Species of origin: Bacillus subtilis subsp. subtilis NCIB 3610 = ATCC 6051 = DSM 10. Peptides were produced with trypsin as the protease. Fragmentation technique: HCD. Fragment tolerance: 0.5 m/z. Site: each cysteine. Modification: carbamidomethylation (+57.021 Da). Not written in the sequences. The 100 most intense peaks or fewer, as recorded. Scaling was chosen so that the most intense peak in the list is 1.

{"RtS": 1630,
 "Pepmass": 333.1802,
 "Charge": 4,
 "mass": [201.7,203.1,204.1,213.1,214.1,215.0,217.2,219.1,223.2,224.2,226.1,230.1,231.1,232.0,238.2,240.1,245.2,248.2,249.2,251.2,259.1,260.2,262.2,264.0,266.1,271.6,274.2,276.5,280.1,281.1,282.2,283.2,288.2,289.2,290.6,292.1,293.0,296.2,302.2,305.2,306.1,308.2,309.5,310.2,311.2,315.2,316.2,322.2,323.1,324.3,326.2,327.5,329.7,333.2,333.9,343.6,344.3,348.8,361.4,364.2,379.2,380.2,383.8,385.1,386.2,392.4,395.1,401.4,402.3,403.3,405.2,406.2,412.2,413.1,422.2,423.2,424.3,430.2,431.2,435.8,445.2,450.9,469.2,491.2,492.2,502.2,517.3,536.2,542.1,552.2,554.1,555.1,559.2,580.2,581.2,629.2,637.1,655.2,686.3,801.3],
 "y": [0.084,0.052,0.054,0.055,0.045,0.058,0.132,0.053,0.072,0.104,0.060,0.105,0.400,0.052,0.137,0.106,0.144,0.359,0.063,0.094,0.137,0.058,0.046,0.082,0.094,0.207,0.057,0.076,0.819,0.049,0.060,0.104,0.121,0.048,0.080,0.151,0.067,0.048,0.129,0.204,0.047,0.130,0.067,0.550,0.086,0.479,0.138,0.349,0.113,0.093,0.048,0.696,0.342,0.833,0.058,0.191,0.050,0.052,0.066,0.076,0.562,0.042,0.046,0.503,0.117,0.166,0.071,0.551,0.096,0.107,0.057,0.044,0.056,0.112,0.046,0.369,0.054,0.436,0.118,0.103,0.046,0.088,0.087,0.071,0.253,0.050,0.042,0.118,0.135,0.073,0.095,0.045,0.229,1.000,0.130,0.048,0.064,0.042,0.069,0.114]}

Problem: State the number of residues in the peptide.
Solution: 12 amino acid residues.

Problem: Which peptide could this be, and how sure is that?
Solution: KGPFVDGHLMTK, firm, 99%

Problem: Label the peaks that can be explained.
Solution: y2 = 248.2; b3-NH3 = 266.1; b8+++ = 280.1; b3 = 283.2; y5++ = 315.2; y6++ = 343.6; y3 = 379.2; y3 isotope = 380.2; y7++ or y11+++ = 401.4; b4 = 430.2; b4 isotope = 431.2; y8++ = 450.9; y4 = 492.2; b10++ = 542.1; y6 = 686.3; y7 = 801.3